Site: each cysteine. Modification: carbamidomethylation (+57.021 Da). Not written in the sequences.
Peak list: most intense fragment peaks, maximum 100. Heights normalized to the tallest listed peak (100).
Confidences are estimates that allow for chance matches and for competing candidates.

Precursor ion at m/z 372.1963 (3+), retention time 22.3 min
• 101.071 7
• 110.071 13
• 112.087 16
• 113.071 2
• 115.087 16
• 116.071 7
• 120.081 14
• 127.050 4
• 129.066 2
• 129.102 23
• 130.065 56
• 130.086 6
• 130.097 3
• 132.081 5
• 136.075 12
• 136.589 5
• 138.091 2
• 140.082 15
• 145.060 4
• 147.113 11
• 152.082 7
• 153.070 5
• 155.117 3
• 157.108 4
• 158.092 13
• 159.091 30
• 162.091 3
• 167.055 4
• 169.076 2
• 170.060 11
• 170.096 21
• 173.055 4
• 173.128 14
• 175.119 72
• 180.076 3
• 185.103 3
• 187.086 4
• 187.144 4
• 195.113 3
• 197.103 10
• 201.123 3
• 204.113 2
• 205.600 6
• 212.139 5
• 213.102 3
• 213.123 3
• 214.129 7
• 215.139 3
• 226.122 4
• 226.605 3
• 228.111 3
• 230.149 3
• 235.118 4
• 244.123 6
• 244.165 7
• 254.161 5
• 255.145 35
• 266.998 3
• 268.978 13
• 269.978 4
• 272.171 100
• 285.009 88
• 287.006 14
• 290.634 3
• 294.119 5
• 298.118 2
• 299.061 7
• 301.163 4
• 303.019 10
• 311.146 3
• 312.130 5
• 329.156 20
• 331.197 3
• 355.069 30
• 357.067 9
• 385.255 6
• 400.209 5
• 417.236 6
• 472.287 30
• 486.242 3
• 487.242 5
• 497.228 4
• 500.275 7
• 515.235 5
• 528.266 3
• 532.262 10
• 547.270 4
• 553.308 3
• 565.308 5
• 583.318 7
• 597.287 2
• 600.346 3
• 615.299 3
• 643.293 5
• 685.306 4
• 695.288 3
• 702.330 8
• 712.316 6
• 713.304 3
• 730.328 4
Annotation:
ion	m/z
y1	175.119
y2	272.171
y2++	136.589
y3	385.255
y4	472.287
y5	600.346
y8++	500.275
b2	173.055
b3	329.156
b4	515.235
b5	643.293
b6	730.328
y1-H2O	157.108
y1-NH3	158.092
y2-H2O	254.161
y2-NH3	255.145
y5-NH3	583.318
b3-H2O	311.146
b3-NH3	312.130
b4-H2O	497.228
b6-H2O	712.316
b6-NH3	713.304
a2	145.060
a3	301.163
a4	487.242
a5	615.299
a6	702.330
int. GRW	400.209
int. GRWQ	528.266
Q immonium	101.071
R-NH3 immonium	112.087
W immonium	159.091
Possible sequences:
  DGRWQSIPR (prob. 0.99)
Calculated mass: 1113.5679 Da | Precursor error: -0.8 ppm | Matched intensity: 43% | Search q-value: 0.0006

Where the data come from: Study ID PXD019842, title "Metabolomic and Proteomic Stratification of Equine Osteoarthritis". The sample was obtained from Equus caballus. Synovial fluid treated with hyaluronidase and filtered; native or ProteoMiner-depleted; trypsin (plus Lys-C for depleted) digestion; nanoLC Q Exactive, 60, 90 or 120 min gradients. Conditions of this sample: material: synovial fluid; extract: ProteoMiner depleted. Peptides were generated by digestion with trypsin. The experiment used Q Exactive as its mass spectrometer.